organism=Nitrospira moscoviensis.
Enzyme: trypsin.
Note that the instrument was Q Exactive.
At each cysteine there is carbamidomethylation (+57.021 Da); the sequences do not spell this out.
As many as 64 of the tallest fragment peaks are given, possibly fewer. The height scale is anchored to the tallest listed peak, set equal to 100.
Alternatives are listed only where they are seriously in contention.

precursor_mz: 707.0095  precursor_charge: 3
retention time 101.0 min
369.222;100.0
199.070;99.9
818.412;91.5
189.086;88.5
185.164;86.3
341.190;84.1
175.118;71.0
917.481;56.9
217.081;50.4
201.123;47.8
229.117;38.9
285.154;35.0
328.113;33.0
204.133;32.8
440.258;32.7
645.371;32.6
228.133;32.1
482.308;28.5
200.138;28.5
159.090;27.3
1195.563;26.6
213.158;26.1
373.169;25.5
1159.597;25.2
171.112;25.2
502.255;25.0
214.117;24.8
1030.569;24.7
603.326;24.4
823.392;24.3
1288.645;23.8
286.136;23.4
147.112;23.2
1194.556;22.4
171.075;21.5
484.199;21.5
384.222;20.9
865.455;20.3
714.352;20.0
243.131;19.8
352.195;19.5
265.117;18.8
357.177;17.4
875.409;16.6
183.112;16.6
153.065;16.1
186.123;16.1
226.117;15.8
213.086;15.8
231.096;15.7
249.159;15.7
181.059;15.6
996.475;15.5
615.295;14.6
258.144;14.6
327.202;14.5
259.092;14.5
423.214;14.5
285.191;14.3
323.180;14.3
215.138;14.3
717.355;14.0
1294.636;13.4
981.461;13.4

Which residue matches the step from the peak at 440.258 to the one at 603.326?
The difference is 163.068, which corresponds to tyrosine (Y), residue mass 163.063.

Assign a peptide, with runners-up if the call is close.
DTESGLDLEELVSQYVHGK, 99%

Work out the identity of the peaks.
147.112 [y1 +K], 204.133 [y2 +G], 341.190 [y3 +H], 440.258 [y4 +V], 603.326 [y5 +Y], 818.412 [y7 +SQ], 917.481 [y8 +V], 1030.569 [y9 +L], 1159.597 [y10 +E], 1288.645 [y11 +E], 217.081 [b2 +DT], 186.123 [y2-H2O], 323.180 [y3-H2O], 714.352 [y6-NH3], 199.070 [b2-H2O], 328.113 [b3-H2O], 189.086 [a2], 258.144 [internal SGL], 286.136 [internal GLD], 373.169 [internal SGLD]